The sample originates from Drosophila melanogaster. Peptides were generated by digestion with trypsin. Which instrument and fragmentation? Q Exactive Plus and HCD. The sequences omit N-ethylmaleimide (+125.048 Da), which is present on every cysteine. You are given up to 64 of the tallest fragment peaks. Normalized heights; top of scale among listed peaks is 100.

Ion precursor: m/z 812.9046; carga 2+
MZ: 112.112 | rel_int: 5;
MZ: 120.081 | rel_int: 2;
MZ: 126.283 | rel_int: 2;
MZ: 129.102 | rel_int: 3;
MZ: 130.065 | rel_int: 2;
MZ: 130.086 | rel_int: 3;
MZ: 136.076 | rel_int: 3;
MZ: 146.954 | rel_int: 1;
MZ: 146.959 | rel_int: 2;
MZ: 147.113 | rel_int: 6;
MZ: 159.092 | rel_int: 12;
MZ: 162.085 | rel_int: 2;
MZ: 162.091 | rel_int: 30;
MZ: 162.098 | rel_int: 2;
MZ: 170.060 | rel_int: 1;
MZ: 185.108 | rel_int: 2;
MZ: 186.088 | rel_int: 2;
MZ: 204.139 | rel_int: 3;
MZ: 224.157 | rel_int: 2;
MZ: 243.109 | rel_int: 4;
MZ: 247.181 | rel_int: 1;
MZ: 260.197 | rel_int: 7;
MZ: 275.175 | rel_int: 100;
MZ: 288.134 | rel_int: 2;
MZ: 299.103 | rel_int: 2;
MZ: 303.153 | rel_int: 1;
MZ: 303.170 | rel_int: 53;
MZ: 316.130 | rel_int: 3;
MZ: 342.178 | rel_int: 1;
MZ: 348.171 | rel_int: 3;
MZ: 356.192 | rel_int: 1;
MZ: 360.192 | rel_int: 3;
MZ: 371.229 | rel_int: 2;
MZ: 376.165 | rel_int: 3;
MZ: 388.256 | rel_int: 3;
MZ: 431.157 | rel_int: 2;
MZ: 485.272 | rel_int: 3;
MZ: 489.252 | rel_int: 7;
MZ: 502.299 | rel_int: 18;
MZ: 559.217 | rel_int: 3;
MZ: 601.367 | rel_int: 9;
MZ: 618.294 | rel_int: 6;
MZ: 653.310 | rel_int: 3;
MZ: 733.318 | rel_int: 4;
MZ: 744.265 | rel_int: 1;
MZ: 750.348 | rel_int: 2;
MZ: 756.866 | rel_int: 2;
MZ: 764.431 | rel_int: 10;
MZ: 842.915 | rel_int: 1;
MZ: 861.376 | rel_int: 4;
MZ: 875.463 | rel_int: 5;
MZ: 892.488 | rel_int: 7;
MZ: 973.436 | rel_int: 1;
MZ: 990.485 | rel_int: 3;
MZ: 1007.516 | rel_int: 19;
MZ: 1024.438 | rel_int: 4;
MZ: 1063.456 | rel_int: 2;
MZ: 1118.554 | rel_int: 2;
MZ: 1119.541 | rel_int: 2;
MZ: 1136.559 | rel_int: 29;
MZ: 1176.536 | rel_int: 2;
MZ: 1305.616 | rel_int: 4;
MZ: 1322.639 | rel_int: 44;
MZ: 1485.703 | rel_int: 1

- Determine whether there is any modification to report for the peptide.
  Yes, record an acetaldehyde adduct on the N-terminus.

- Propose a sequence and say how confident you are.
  {"[Delta:H(2)C(2)]-LYWEDQYVNQIK": "85%"}

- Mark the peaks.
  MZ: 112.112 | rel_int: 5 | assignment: a_1;
MZ: 120.081 | rel_int: 2 | assignment: ?;
MZ: 126.283 | rel_int: 2 | assignment: ?;
MZ: 129.102 | rel_int: 3 | assignment: y_1-H2O;
MZ: 130.065 | rel_int: 2 | assignment: ?;
MZ: 130.086 | rel_int: 3 | assignment: y_1-NH3;
MZ: 136.076 | rel_int: 3 | assignment: immonium Y;
MZ: 146.954 | rel_int: 1 | assignment: ?;
MZ: 146.959 | rel_int: 2 | assignment: ?;
MZ: 147.113 | rel_int: 6 | assignment: y_1;
MZ: 159.092 | rel_int: 12 | assignment: immonium W;
MZ: 162.085 | rel_int: 2 | assignment: ?;
MZ: 162.091 | rel_int: 30 | assignment: ?;
MZ: 162.098 | rel_int: 2 | assignment: ?;
MZ: 170.060 | rel_int: 1 | assignment: ?;
MZ: 185.108 | rel_int: 2 | assignment: ?;
MZ: 186.088 | rel_int: 2 | assignment: ?;
MZ: 204.139 | rel_int: 3 | assignment: ?;
MZ: 224.157 | rel_int: 2 | assignment: ?;
MZ: 243.109 | rel_int: 4 | assignment: int NQ;
MZ: 247.181 | rel_int: 1 | assignment: ?;
MZ: 260.197 | rel_int: 7 | assignment: y_2;
MZ: 275.175 | rel_int: 100 | assignment: a_2;
MZ: 288.134 | rel_int: 2 | assignment: int WE-CO;
MZ: 299.103 | rel_int: 2 | assignment: ?;
MZ: 303.153 | rel_int: 1 | assignment: ?;
MZ: 303.170 | rel_int: 53 | assignment: b_2;
MZ: 316.130 | rel_int: 3 | assignment: int WE;
MZ: 342.178 | rel_int: 1 | assignment: int VNQ;
MZ: 348.171 | rel_int: 3 | assignment: ?;
MZ: 356.192 | rel_int: 1 | assignment: int NQI;
MZ: 360.192 | rel_int: 3 | assignment: ?;
MZ: 371.229 | rel_int: 2 | assignment: y_3-NH3;
MZ: 376.165 | rel_int: 3 | assignment: ?;
MZ: 388.256 | rel_int: 3 | assignment: y_3;
MZ: 431.157 | rel_int: 2 | assignment: int WED;
MZ: 485.272 | rel_int: 3 | assignment: y_4-NH3;
MZ: 489.252 | rel_int: 7 | assignment: b_3;
MZ: 502.299 | rel_int: 18 | assignment: y_4;
MZ: 559.217 | rel_int: 3 | assignment: int WEDQ;
MZ: 601.367 | rel_int: 9 | assignment: y_5;
MZ: 618.294 | rel_int: 6 | assignment: b_4;
MZ: 653.310 | rel_int: 3 | assignment: y_10-NH3^2+;
MZ: 733.318 | rel_int: 4 | assignment: b_5;
MZ: 744.265 | rel_int: 1 | assignment: ?;
MZ: 750.348 | rel_int: 2 | assignment: ?;
MZ: 756.866 | rel_int: 2 | assignment: ?;
MZ: 764.431 | rel_int: 10 | assignment: y_6;
MZ: 842.915 | rel_int: 1 | assignment: ?;
MZ: 861.376 | rel_int: 4 | assignment: b_6;
MZ: 875.463 | rel_int: 5 | assignment: y_7-NH3;
MZ: 892.488 | rel_int: 7 | assignment: y_7;
MZ: 973.436 | rel_int: 1 | assignment: ?;
MZ: 990.485 | rel_int: 3 | assignment: y_8-NH3;
MZ: 1007.516 | rel_int: 19 | assignment: y_8;
MZ: 1024.438 | rel_int: 4 | assignment: b_7;
MZ: 1063.456 | rel_int: 2 | assignment: ?;
MZ: 1118.554 | rel_int: 2 | assignment: y_9-H2O;
MZ: 1119.541 | rel_int: 2 | assignment: y_9-NH3;
MZ: 1136.559 | rel_int: 29 | assignment: y_9;
MZ: 1176.536 | rel_int: 2 | assignment: ?;
MZ: 1305.616 | rel_int: 4 | assignment: y_10-NH3;
MZ: 1322.639 | rel_int: 44 | assignment: y_10;
MZ: 1485.703 | rel_int: 1 | assignment: y_11

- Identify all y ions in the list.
  y1, y2, y3, y4, y5, y6, y7, y8, y9, y10 and y11.

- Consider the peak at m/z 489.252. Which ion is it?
  The ion at m/z 489.252 is b_3, corresponding to the first 3 residues (LYW), charge 1+.